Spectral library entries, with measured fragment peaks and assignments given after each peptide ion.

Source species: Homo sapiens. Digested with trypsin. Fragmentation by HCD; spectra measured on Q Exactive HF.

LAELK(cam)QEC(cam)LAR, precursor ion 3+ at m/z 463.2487
110.0716; 29
120.0811; 35
127.0869; 21
129.1024; 90
141.1020; 37
143.1181; 22
149.0448; 18
157.1334; 69 "a2"
169.0971; 42
173.1283; 39
175.1189; 81 "y1"
185.1284; 39 "b2"
186.1231; 42
197.1284; 26
201.0868; 28
215.1395; 21
246.1564; 24 "y2"
341.0177; 25
342.0183; 35
343.0157; 22
359.0281; 76
359.2397; 22 "y3"
360.0287; 90
361.0262; 60
429.0878; 17
430.0894; 43
431.0871; 33
481.2469; 38 "y7++"
510.3150; 31
519.2706; 34 "y4"
537.7891; 27 "y8++"
593.3090; 24 "y9-H2O++"
623.3997; 28
637.8280; 29 "y10++"
648.3118; 50 "y5"
759.3431; 23 "y6-NH3"
776.3713; 100 "y6"
901.5250; 26
902.5291; 26
961.4881; 28 "y7"
ID confidence: fairly high

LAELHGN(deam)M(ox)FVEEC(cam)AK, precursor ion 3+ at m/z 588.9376
129.1024; 40 "y1-H2O"
130.0862; 15 "y1-NH3"
133.0429; 17 "imm. C(cam)"
136.0758; 24
147.1129; 23 "y1"
157.1336; 48 "a2"
175.1190; 16
185.1285; 26 "b2"
201.1234; 14 "y2-NH3"
210.0253; 82
218.1497; 22 "y2"
251.1503; 16 "LH internal"
265.1182; 19
293.1131; 18
296.1958; 14
378.1800; 45 "y3"
380.1904; 15 "ELH internal"
404.2253; 13
451.2301; 14 "AELH internal"
489.2112; 13 "y4-H2O"
507.2232; 33 "y4"
517.3093; 16
618.2564; 27 "y5-H2O"
636.2656; 100 "y5"
637.7784; 24 "y11-CH4SO++"
645.3669; 18
669.7758; 27 "y11++"
699.2825; 14
735.3322; 37 "y6"
736.3525; 29
753.4014; 16
758.4617; 14
770.3152; 13
794.8625; 15
882.4048; 27 "y7"
883.4009; 45 "b8"
887.4938; 30
1030.4677; 14 "b9"
1137.4922; 29 "y10-CH4SO"
1201.4825; 15 "y10"
ID confidence: high